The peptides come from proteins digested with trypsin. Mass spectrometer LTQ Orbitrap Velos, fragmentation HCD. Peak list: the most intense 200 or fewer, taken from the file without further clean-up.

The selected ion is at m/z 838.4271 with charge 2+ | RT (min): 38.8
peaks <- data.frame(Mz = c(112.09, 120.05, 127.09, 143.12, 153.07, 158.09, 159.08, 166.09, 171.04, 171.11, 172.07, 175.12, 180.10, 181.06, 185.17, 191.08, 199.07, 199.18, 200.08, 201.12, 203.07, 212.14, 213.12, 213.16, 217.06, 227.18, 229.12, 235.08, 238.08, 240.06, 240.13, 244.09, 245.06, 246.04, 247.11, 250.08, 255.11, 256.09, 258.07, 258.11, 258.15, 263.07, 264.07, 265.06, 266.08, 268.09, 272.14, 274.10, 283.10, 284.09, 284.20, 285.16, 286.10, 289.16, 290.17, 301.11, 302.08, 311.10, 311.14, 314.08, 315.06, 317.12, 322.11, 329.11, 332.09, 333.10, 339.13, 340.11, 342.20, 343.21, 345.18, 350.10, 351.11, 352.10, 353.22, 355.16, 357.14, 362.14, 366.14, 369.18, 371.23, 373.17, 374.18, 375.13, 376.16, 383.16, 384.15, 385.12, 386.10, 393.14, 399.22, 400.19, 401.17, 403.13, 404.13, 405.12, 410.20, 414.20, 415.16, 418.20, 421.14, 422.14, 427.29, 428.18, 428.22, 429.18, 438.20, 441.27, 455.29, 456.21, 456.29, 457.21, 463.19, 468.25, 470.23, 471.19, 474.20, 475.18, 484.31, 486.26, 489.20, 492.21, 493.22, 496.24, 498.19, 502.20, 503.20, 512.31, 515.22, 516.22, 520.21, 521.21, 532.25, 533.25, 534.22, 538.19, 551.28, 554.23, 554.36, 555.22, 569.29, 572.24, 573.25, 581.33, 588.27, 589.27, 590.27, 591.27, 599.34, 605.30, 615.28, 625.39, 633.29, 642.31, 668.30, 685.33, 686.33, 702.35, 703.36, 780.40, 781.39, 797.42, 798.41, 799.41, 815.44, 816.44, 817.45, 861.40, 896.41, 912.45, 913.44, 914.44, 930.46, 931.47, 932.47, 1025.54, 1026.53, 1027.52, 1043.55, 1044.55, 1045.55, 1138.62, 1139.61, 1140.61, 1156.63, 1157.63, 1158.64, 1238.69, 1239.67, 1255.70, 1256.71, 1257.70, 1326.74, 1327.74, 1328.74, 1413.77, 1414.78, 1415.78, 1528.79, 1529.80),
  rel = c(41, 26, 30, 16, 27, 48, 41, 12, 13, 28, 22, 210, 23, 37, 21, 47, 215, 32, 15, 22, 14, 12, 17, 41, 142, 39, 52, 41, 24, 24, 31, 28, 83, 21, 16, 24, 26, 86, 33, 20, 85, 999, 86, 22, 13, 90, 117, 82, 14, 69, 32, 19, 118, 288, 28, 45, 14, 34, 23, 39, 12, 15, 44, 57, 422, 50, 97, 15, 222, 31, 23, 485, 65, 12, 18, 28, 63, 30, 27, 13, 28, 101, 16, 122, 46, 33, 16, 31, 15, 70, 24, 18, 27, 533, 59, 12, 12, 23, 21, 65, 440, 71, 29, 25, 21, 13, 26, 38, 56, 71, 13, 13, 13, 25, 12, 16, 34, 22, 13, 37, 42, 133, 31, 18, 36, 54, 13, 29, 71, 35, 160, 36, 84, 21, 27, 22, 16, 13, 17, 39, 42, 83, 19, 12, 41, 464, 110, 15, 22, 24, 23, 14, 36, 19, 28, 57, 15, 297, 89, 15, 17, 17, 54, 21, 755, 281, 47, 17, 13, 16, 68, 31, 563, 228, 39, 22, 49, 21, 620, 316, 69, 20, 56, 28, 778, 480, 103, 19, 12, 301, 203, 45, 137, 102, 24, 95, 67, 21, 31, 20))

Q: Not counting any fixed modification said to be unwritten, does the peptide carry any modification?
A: Yes. What should be reported: oxidation on M1.

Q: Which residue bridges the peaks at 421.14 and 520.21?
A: The gap is 99.07, which matches valine (V), residue mass 99.07.

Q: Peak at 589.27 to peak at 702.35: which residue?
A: The separation is 113.08, consistent with leucine or isoleucine (L/I) at residue mass 113.08.

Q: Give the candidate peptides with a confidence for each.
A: M(+15.99)DSAVLLDLLGNENR
ID confidence: 90%

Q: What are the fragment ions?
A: 175.12 (y1), 289.16 (y2), 418.20 (y3), 532.25 (y4), 589.27 (y5), 702.35 (y6), 815.44 (y7), 930.46 (y8), 1043.55 (y9), 1156.63 (y10), 1255.70 (y11), 1326.74 (y12), 1413.77 (y13), 1528.79 (y14), 263.07 (b2), 350.10 (b3), 421.14 (b4), 520.21 (b5), 633.29 (b6), 861.40 (b8), 158.09 (y1-NH3), 272.14 (y2-NH3), 400.19 (y3-H2O), 401.17 (y3-NH3), 515.22 (y4-NH3), 572.24 (y5-NH3), 685.33 (y6-NH3), 797.42 (y7-H2O), 798.41 (y7-NH3), 912.45 (y8-H2O), 913.44 (y8-NH3), 1025.54 (y9-H2O), 1026.53 (y9-NH3), 1138.62 (y10-H2O), 1139.61 (y10-NH3), 1238.69 (y11-NH3), 199.07 (b2-CH4SO), 245.06 (b2-H2O), 286.10 (b3-CH4SO), 332.09 (b3-H2O), 357.14 (b4-CH4SO), 403.13 (b4-H2O), 456.21 (b5-CH4SO), 502.20 (b5-H2O), 569.29 (b6-CH4SO), 615.28 (b6-H2O), 120.05 (a1), 235.08 (a2), 322.11 (a3), 393.14 (a4), 492.21 (a5), 605.30 (a6), 143.12 (internal AV-CO), 159.08 (internal SA), 171.11 (internal AV), 172.07 (internal GN), 185.17 (internal VL-CO), 199.18 (internal LL-CO), 201.12 (internal LD-CO), 203.07 (internal DS), 213.16 (internal VL), 227.18 (internal LL), 229.12 (internal LD), 240.13 (internal SAV-H2O), 244.09 (internal NE), 256.09 (internal DSA-H2O), 258.15 (internal SAV), 274.10 (internal DSA), 283.10 (internal GNE-H2O), 284.20 (internal AVL), 285.16 (internal LGN), 301.11 (internal GNE), 342.20 (internal LLD), 371.23 (internal SAVL), 373.17 (internal DSAV), 399.22 (internal DLLG), 414.20 (internal LGNE), 415.16 (internal GNEN), 441.27 (internal VLLD), 455.29 (internal LLDL), 112.09 (immonium R-NH3), 200.08 (b2-CH4SO iso1), 264.07 (b2 iso1), 290.17 (y2 iso1), 333.10 (b3-H2O iso1), 343.21 (internal LLD iso1), 351.11 (b3 iso1), 374.18 (internal DSAV iso1), 404.13 (b4-H2O iso1), 422.14 (b4 iso1), 456.29 (internal LLDL iso1), 457.21 (b5-CH4SO iso1), 493.22 (a5 iso1), 503.20 (b5-H2O iso1), 521.21 (b5 iso1), 533.25 (y4 iso1), 573.25 (y5-NH3 iso1), 590.27 (y5 iso1), 591.27 (y5 iso2), 686.33 (y6-NH3 iso1), 703.36 (y6 iso1), 799.41 (y7-NH3 iso1), 816.44 (y7 iso1), 817.45 (y7 iso2), 914.44 (y8-NH3 iso1), 931.47 (y8 iso1), 932.47 (y8 iso2), 1027.52 (y9-NH3 iso1), 1044.55 (y9 iso1), 1045.55 (y9 iso2), 1140.61 (y10-NH3 iso1), 1157.63 (y10 iso1), 1158.64 (y10 iso2), 1256.71 (y11 iso1), 1257.70 (y11 iso2), 1327.74 (y12 iso1), 1328.74 (y12 iso2), 1414.78 (y13 iso1), 1415.78 (y13 iso2), 1529.80 (y14 iso1)

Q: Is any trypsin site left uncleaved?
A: No site was missed.

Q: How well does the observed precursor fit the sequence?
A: m/z calculated: 838.4196. Resulting error: +8.9 ppm.